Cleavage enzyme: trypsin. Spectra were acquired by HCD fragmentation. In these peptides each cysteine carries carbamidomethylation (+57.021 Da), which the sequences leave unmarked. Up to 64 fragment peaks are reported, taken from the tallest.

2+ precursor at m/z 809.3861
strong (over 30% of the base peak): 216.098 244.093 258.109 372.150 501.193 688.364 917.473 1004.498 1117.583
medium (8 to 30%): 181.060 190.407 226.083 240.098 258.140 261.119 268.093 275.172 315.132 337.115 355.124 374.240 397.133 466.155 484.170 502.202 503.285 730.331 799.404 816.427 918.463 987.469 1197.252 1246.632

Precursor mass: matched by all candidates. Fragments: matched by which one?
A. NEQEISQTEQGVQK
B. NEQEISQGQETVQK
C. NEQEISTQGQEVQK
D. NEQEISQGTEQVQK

The peptide is NEQEISTQGQEVQK (C). b and y ions matched to peaks: 10 for A, 9 for B, 12 for C and 9 for D.

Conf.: near certain, 99%
Interpreted peaks: [(275.172, "y2"), (374.240, "y3"), (503.285, "y4"), (688.364, "y6"), (816.427, "y7"), (917.473, "y8"), (1004.498, "y9"), (1117.583, "y10"), (1246.632, "y11"), (244.093, "b2"), (372.150, "b3"), (501.193, "b4"), (258.140, "y2-NH3"), (799.404, "y7-NH3"), (987.469, "y9-NH3"), (226.083, "b2-H2O"), (355.124, "b3-NH3"), (484.170, "b4-NH3"), (216.098, "a2"), (240.098, "internal EQ-H2O"), (258.109, "internal EQ"), (315.132, "internal GQE")]